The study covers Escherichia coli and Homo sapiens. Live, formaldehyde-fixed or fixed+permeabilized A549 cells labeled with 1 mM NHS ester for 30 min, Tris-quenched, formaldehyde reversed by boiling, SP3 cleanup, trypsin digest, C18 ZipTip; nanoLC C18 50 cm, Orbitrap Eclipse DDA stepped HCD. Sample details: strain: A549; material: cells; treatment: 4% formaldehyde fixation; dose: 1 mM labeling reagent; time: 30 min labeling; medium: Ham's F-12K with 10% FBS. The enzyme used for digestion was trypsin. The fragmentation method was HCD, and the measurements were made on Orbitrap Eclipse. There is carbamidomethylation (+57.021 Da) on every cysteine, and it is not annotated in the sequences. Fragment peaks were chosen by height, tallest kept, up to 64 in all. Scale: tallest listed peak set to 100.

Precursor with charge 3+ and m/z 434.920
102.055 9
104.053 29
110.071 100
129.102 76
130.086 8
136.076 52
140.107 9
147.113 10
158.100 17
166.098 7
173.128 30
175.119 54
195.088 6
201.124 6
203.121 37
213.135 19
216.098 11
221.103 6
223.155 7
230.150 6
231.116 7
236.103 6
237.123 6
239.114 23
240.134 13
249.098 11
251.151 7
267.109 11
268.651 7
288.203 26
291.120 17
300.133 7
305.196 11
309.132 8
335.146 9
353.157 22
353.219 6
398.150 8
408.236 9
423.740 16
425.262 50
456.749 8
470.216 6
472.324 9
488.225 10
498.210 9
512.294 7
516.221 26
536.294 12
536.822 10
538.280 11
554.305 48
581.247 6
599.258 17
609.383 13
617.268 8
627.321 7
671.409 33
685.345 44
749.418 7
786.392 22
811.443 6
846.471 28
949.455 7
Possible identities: {"MVATTKPK[+56.0262]ATAK": "35%"}
Peak labels:
102.055 9 n/a
104.053 29 imm(M)
110.071 100 n/a
129.102 76 y1-H2O+
130.086 8 y1-NH3+
136.076 52 n/a
140.107 9 n/a
147.113 10 y1+
158.100 17 n/a
166.098 7 n/a
173.128 30 n/a
175.119 54 n/a
195.088 6 n/a
201.124 6 y2-NH3+
203.121 37 a2+
213.135 19 n/a
216.098 11 n/a
221.103 6 n/a
223.155 7 n/a
230.150 6 n/a
231.116 7 b2+
236.103 6 n/a
237.123 6 n/a
239.114 23 n/a
240.134 13 n/a
249.098 11 n/a
251.151 7 n/a
267.109 11 n/a
268.651 7 n/a
288.203 26 n/a
291.120 17 n/a
300.133 7 n/a
305.196 11 n/a
309.132 8 n/a
335.146 9 n/a
353.157 22 n/a
353.219 6 n/a
398.150 8 n/a
408.236 9 n/a
423.740 16 n/a
425.262 50 n/a
456.749 8 n/a
470.216 6 n/a
472.324 9 n/a
488.225 10 n/a
498.210 9 n/a
512.294 7 n/a
516.221 26 n/a
536.294 12 n/a
536.822 10 y10++
538.280 11 n/a
554.305 48 n/a
581.247 6 n/a
599.258 17 n/a
609.383 13 n/a
617.268 8 n/a
627.321 7 n/a
671.409 33 y6+
685.345 44 n/a
749.418 7 n/a
786.392 22 n/a
811.443 6 n/a
846.471 28 n/a
949.455 7 n/a